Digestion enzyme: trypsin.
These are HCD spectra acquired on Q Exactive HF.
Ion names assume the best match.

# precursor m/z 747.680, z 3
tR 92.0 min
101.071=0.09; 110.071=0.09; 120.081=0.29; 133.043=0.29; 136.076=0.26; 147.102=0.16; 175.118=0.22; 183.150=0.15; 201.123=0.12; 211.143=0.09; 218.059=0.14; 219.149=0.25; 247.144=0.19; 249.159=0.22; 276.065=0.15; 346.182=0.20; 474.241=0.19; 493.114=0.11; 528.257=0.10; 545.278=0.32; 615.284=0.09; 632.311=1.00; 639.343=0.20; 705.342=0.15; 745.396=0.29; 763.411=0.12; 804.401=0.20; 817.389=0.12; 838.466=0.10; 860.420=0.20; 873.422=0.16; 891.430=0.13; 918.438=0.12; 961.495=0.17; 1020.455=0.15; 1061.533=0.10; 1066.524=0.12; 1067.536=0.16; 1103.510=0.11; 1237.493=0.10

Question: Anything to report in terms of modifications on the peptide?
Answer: Yes, it carries carbamidomethylation on C11 and carbamidomethylation on C12.

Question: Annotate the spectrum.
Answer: {"175.118": "y1", "346.182": "y3", "474.241": "y4", "545.278": "y5", "632.311": "y6", "745.396": "y7", "860.420": "y8", "1020.455": "y9", "1237.493": "y11", "705.342": "b6", "804.401": "b7", "891.430": "b8", "1061.533": "b10", "528.257": "y5-NH3", "615.284": "y6-NH3", "873.422": "b8-H2O", "249.159": "a2", "201.123": "SI internal", "218.059": "GC(+57.02) internal", "219.149": "FV-CO internal", "247.144": "FV internal", "276.065": "C(+57.02)D internal", "493.114": "GC(+57.02)C(+57.02)D internal", "101.071": "Q immonium", "110.071": "H immonium", "120.081": "F immonium", "133.043": "C(cam) immonium", "136.076": "Y immonium"}

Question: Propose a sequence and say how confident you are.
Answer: IYSGHFVSIGC(+57.02)C(+57.02)DISAQGNR
Posterior probability: 0.98

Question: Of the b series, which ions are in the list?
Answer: b6, b7, b8 and b10.

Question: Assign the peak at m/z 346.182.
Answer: The m/z 346.182 peak is y3, meaning the last 3 residues (GNR), charge 1+.

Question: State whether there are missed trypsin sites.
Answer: There are none.